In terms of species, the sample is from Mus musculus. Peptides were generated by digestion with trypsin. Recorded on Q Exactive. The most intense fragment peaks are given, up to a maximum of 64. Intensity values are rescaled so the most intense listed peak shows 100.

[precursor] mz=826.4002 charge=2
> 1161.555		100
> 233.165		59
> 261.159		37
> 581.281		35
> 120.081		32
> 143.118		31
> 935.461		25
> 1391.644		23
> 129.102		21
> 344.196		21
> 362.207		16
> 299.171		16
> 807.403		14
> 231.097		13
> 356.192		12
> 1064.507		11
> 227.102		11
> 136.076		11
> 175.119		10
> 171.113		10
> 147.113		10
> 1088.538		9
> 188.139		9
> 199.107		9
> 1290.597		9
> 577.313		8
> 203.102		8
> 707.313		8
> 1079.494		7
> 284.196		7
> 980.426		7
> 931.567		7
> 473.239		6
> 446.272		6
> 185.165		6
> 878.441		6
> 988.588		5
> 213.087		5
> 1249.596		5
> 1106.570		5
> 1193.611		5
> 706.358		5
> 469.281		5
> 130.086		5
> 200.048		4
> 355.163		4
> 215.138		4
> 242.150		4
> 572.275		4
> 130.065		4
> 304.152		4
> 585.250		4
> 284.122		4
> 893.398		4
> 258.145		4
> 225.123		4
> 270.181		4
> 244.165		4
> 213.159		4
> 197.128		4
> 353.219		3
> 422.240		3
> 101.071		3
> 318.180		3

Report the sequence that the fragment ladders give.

Precursor: m/z 826.4002; charge: 2+; neutral mass: 1650.786 Da.

The y ladder begins at 19.018 (water plus a proton) and is read from the C-terminus:
y1 175.119: +156.101 = R
y? 446.272: +271.153 = an unresolved gap
y? 577.313: +131.041 = M
y? 706.358: +129.045 = E
y? 807.403: +101.045 = T
y? 878.441: +71.038 = A
y? 935.461: +57.020 = G
y? 1064.507: +129.046 = E
y? 1161.555: +97.048 = P
y? 1290.597: +129.042 = E
y? 1391.644: +101.047 = T
From the last y ion up to MH+: 260.15 = a gap consistent with F + L/I

b ladder, read from the N-terminal end, beginning with a proton (1.007):
b2 261.159: +260.152 = a gap consistent with F + L/I
b3 362.207: +101.048 = T

What the steps support is [260.152 Da]TEPEGATEM[271.153 Da]R; they leave the rest open.

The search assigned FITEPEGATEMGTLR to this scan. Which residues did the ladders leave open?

Gap 260.152 -> FI (260.152)
Gap 271.153 -> GTL (271.153)
Calculated mass 1650.792 Da; observed 1650.786 Da.

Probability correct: 99%
Assigned peaks: 175.119: y1 +R, 446.272: y4 +GTL, 577.313: y5 +M, 706.358: y6 +E, 807.403: y7 +T, 878.441: y8 +A, 935.461: y9 +G, 1064.507: y10 +E, 1161.555: y11 +P, 581.281: y11++, 1290.597: y12 +E, 1391.644: y13 +T, 261.159: b2 +FI, 362.207: b3 +T, 572.275: y11-H2O++, 344.196: b3-H2O, 473.239: b4-H2O, 233.165: a2, 197.128: int(IT-H2O), 199.107: int(EP-CO), 203.102: int(TE-CO), 213.087: int(TE-H2O), 215.138: int(IT), 227.102: int(EP), 231.097: int(TE), 284.122: int(PEG), 355.163: int(PEGA), 585.250: int(PEGATE), 120.081: immonium F